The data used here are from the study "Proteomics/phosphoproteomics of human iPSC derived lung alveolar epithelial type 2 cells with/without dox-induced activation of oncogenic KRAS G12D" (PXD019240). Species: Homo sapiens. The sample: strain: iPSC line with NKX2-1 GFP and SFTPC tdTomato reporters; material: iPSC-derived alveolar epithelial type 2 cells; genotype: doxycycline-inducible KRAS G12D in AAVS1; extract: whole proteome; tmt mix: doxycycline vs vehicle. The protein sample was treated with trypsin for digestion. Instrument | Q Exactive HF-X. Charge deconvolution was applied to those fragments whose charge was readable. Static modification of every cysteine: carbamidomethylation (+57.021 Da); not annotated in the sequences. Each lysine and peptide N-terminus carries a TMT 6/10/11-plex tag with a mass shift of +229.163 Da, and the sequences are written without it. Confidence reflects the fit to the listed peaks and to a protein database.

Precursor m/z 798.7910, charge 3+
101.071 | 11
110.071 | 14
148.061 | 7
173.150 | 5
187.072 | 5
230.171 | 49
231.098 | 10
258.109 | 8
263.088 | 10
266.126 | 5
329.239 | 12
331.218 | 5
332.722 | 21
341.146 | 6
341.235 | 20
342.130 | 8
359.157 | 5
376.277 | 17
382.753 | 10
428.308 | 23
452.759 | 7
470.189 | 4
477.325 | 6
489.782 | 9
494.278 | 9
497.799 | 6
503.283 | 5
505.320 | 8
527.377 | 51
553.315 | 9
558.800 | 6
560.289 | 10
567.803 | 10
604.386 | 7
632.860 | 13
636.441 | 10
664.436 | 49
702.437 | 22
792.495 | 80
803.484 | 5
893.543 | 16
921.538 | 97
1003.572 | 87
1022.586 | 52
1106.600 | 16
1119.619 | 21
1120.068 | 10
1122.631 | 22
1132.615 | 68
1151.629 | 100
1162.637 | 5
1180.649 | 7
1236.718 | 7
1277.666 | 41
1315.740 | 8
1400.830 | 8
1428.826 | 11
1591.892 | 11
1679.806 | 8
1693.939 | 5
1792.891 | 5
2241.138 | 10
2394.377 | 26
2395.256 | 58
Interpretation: SQDVNKQGLYTPQTK
Reliability: probable, 90%
Chemical formula: C97[13C]12H179N24[15N]3O32 | Theoretical neutral mass: 2393.3523 Da | Mass error: -0.5 ppm | Explained intensity: 17% | Cleavages seen: 8 of 14 | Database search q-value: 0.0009 | Taxon: Homo sapiens | Order not shown by the fragments: S1-D3, V4-K6, Q7-G8, P12-Q13
Annotation:
101.071 | 11 (imm. Q)
110.071 | 14 (?)
148.061 | 7 (?)
173.150 | 5 (?)
187.072 | 5 (?)
230.171 | 49 (cleaved tag)
231.098 | 10 (?)
258.109 | 8 (?)
263.088 | 10 (?)
266.126 | 5 (?)
329.239 | 12 (?)
331.218 | 5 (?)
332.722 | 21 (?)
341.146 | 6 (?)
341.235 | 20 (?)
342.130 | 8 (?)
359.157 | 5 (?)
376.277 | 17 (y1)
382.753 | 10 (?)
428.308 | 23 (?)
452.759 | 7 (?)
470.189 | 4 (?)
477.325 | 6 (y2)
489.782 | 9 (?)
494.278 | 9 (?)
497.799 | 6 (?)
503.283 | 5 (?)
505.320 | 8 (?)
527.377 | 51 (?)
553.315 | 9 (?)
558.800 | 6 (?)
560.289 | 10 (b3)
567.803 | 10 (?)
604.386 | 7 (?)
632.860 | 13 (y9 2+)
636.441 | 10 (?)
664.436 | 49 (?)
702.437 | 22 (y4)
792.495 | 80 (?)
803.484 | 5 (y5)
893.543 | 16 (?)
921.538 | 97 (?)
1003.572 | 87 (?)
1022.586 | 52 (?)
1106.600 | 16 (?)
1119.619 | 21 (y8-NH3)
1120.068 | 10 (?)
1122.631 | 22 (?)
1132.615 | 68 (?)
1151.629 | 100 (?)
1162.637 | 5 (?)
1180.649 | 7 (?)
1236.718 | 7 (?)
1277.666 | 41 (?)
1315.740 | 8 (b8)
1400.830 | 8 (a9)
1428.826 | 11 (b9)
1591.892 | 11 (b10)
1679.806 | 8 (?)
1693.939 | 5 (?)
1792.891 | 5 (?)
2241.138 | 10 (?)
2394.377 | 26 (parent)
2395.256 | 58 (?)